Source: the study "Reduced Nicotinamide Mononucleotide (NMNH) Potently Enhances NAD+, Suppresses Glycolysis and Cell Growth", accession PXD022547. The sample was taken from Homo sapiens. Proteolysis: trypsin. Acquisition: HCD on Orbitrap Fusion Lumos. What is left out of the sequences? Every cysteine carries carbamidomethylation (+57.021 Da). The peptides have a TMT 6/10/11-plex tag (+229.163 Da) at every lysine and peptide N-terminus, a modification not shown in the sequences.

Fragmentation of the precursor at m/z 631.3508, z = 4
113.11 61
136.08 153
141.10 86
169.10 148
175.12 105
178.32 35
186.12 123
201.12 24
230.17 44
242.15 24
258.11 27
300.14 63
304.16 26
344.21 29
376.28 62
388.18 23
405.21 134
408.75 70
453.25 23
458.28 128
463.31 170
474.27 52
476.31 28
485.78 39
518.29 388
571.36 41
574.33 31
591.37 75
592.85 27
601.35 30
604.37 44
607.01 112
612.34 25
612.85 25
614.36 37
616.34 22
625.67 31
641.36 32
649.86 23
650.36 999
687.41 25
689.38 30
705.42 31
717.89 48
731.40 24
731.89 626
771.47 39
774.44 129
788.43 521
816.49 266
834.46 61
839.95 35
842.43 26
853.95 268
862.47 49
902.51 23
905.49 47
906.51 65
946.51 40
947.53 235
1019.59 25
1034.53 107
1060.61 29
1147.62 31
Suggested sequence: VFQTEAELQEVISDLQSK
Confidence: 0.90
PTMs: only the fixed ones | Calculated monoisotopic mass: 2521.3681 Da | Mass error: +2.4 ppm | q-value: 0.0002 | Protein: DNA repair protein RAD50 (RAD50, Q92878) | Position in protein: 687-704 | Residues the ladder does not order: V1-F2, Q9-V11, S13-L15
Peak annotations:
  230.17 intact tag
  376.28 y1
  463.31 y2
  476.31 b2
  574.33 y3-NH3
  591.37 y3
  604.37 b3
  687.41 b4-H2O
  705.42 b4
  834.46 b5
  905.49 b6
  906.51 y6
  1019.59 y7
  1034.53 b7
  1147.62 b8